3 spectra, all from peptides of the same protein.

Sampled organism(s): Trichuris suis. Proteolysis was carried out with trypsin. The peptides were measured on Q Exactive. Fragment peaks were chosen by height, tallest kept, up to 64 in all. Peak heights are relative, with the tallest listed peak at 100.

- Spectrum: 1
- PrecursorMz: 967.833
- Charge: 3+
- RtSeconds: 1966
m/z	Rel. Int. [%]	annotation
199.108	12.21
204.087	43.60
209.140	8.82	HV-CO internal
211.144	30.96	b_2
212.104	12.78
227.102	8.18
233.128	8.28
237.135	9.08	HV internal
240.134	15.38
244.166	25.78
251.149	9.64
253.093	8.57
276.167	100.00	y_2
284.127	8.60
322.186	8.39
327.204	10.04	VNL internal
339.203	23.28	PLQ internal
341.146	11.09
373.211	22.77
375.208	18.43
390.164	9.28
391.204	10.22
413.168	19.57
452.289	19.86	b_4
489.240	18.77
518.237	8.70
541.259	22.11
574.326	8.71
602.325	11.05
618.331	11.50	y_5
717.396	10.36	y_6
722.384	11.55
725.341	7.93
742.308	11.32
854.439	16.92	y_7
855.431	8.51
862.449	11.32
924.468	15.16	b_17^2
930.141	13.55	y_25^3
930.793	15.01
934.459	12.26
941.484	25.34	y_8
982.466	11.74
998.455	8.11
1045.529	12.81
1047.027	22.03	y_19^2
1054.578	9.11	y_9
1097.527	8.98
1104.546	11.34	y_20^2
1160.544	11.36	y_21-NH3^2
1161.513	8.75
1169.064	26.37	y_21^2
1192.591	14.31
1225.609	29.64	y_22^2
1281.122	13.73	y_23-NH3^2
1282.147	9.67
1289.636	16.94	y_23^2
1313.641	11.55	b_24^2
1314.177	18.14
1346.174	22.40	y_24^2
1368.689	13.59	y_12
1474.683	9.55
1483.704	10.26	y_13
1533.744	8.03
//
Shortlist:
1. LPLQIEDAARPVDDEGQLSHVNLDTR (99%)

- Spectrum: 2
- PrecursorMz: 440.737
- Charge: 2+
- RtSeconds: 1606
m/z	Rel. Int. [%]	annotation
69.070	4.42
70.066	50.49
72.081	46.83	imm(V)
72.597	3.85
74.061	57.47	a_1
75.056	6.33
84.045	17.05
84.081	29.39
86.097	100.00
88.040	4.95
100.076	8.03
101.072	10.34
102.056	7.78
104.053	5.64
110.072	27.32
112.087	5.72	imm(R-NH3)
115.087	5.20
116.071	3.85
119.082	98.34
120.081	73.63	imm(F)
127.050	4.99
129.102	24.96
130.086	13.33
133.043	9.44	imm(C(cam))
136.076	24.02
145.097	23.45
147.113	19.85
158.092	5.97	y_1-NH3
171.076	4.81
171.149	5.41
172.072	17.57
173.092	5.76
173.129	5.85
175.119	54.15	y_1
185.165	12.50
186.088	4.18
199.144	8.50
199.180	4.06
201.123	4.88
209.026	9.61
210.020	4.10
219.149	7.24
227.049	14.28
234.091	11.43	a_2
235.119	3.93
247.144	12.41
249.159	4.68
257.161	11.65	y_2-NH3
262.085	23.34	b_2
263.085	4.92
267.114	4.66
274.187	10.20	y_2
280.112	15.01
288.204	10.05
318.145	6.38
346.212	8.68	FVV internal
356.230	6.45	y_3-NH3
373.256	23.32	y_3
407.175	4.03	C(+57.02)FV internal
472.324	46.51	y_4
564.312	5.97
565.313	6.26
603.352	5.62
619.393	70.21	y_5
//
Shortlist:
1. TC(+57.02)FVVVR (90%)

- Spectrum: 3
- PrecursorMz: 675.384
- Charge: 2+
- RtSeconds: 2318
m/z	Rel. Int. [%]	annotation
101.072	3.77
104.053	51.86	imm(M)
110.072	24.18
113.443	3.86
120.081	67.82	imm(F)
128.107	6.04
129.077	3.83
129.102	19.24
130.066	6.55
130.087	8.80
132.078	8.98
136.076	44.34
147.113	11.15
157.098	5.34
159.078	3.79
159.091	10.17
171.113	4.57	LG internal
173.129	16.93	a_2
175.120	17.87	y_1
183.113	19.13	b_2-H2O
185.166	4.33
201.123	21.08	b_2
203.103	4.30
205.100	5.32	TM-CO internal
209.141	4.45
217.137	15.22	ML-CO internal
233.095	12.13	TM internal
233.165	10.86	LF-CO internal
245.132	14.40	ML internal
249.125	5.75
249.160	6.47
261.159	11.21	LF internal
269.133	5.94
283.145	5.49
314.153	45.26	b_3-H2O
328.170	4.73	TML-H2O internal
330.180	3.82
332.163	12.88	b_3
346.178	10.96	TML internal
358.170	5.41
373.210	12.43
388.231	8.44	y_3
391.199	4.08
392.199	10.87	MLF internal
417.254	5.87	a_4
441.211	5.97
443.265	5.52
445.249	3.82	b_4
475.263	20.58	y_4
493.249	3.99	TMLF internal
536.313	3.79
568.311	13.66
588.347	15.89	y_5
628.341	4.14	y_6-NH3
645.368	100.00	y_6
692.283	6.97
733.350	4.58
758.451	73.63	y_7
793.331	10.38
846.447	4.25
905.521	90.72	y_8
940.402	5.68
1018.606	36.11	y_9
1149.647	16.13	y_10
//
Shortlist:
1. VTMLFLGLSNVR (99%)

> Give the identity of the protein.
Aspartate--tRNA ligase, cytoplasmic (M513_05883, A0A085M7H7).

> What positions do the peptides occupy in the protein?
TCFVVVR (120-126), LPLQIEDAARPVDDEGQLSHVNLDTR (197-222), VTMLFLGLSNVR (519-530).

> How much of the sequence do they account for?
8%, that is 45 of 544 residues.